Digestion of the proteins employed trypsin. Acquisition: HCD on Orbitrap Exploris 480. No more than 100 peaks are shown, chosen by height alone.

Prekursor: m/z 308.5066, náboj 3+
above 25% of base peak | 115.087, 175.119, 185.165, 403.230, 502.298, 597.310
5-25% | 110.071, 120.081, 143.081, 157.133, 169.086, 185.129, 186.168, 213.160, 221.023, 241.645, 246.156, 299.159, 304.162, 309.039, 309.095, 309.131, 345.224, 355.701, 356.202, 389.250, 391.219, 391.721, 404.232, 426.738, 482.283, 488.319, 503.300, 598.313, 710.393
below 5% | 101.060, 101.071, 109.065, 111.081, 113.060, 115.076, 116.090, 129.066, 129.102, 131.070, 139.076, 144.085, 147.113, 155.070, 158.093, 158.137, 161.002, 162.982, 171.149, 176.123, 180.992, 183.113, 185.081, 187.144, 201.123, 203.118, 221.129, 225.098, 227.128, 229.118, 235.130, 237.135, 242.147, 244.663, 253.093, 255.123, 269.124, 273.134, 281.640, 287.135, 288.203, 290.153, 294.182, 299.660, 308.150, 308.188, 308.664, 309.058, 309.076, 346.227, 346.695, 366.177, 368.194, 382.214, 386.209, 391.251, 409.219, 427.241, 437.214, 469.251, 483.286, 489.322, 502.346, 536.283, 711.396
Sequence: AAALDHVAR (99%)
Modifications: none
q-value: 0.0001
Neutral mass: 922.498 Da
Peak identities: 110.071 (imm(H)), 115.087 (a_2), 116.090 (a_2 isotope), 143.081 (b_2), 144.085 (b_2 isotope), 157.133 (internal AL-CO), 158.093 (y_1-NH3), 158.137 (internal AL-CO isotope), 175.119 (y_1), 176.123 (y_1 isotope), 185.129 (internal AL), 201.123 (internal LD-CO), 225.098 (internal DH-CO), 229.118 (internal LD), 237.135 (internal HV), 241.645 (y_4 2+), 242.147 (y_4 2+ isotope), 246.156 (y_2), 253.093 (internal DH), 299.159 (y_5 2+), 299.660 (y_5 2+ isotope), 345.224 (y_3), 346.227 (y_3 isotope), 346.695 (y_6-H2O 2+), 355.701 (y_6 2+), 356.202 (y_6 2+ isotope), 366.177 (internal LDH), 382.214 (y_7-H2O 2+), 391.219 (y_7 2+), 391.721 (y_7 2+ isotope), 426.738 (y_8 2+), 427.241 (y_8 2+ isotope), 437.214 (internal ALDH), 482.283 (y_4), 483.286 (y_4 isotope), 597.310 (y_5), 598.313 (y_5 isotope), 710.393 (y_6), 711.396 (y_6 isotope)